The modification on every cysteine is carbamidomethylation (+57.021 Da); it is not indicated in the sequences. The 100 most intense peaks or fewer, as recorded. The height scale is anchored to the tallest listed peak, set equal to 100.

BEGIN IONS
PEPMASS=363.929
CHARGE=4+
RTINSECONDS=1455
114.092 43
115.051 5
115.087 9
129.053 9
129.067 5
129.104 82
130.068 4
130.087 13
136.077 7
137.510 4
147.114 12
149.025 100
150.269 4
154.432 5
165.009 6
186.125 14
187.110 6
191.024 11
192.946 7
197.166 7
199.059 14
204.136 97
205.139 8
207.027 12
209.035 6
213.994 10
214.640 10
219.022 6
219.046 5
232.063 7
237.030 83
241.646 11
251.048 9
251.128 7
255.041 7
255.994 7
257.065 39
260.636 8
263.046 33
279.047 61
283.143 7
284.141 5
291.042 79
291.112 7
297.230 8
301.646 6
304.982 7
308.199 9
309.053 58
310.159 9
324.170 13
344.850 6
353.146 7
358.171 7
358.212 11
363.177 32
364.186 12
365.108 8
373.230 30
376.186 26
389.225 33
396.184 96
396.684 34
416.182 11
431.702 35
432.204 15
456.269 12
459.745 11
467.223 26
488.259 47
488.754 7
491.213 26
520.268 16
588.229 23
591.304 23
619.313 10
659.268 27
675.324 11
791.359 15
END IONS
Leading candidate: KMLM[Oxidation]AAGDKDGDGK
Match probability: 0.65
Runners-up: KM[Oxidation]LMAAGDKDGDGK 0.30
The peaks do not settle the modification site.
Protein: Parvalbumin alpha (PVALB, P20472) | Measured neutral mass: 1451.687 Da
Explained peaks (first sequence): [(204.136, "y2"), (396.184, "y8++"), (129.104, "y1-H2O"), (431.702, "y9++"), (396.684, "y8++ M+1"), (373.230, "b3"), (376.186, "y4"), (467.223, "y10++"), (491.213, "y5"), (591.304, "b5"), (520.268, "b4"), (791.359, "y8"), (432.204, "y9++ M+1"), (186.125, "y2-H2O"), (130.087, "y1-NH3"), (456.269, "b4-CH4SO"), (147.114, "y1"), (416.182, "int GDKD"), (619.313, "y6"), (310.159, "y6++"), (205.139, "y2 M+1"), (260.636, "b4++"), (358.171, "y4-H2O"), (301.646, "y6-NH3++"), (187.110, "y2-NH3")]

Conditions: Sample origin: Homo sapiens. Method used for fragmentation: HCD.